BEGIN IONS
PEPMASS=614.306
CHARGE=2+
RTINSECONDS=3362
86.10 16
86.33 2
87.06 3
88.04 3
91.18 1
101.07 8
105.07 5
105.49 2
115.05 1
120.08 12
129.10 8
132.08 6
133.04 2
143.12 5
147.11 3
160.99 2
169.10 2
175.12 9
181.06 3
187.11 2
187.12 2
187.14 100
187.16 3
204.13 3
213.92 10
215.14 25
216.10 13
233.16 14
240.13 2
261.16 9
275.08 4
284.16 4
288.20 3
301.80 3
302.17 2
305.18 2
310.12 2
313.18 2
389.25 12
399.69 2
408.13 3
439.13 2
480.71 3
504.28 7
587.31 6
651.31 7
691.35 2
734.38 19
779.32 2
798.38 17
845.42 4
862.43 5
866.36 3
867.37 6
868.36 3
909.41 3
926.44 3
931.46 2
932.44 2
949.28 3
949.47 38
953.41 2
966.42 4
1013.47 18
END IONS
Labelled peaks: 175.12 [y1 +R]; 288.20 [y2 +L]; 389.25 [y3 +T]; 504.28 [y4 +D]; 651.31 [y5 +M(+15.99)]; 798.38 [y6 +F]; 399.69 [y6²⁺]; 926.44 [y7 +Q]; 1013.47 [y8 +S]; 215.14 [b2 +TL]; 302.17 [b3 +S]; 587.31 [y5-CH4SO]; 734.38 [y6-CH4SO]; 909.41 [y7-NH3]; 949.47 [y8-CH4SO]; 284.16 [b3-H2O]; 187.14 [a2]; 216.10 [internal-SQ]; 86.10 [L/I immonium]; 88.04 [D immonium]; 101.07 [Q immonium]; 120.08 [F immonium]
Putative peptide: TLSQFM(+15.99)DTLR, confident, 99%
Modifications: oxidation on M6 | Intensity explained: 69% | Backbone bonds with an ion: 8 of 9 | Taxon: Mus musculus | Precursor neutral mass: 1226.597 Da

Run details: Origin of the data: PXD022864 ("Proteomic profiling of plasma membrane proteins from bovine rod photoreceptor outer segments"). The study's record names Bos taurus and Mus musculus. Recorded for this sample: material: retina serial section; section number: 1. The proteins underwent trypsin digestion. Fragmentation: HCD; instrument: Q Exactive HF.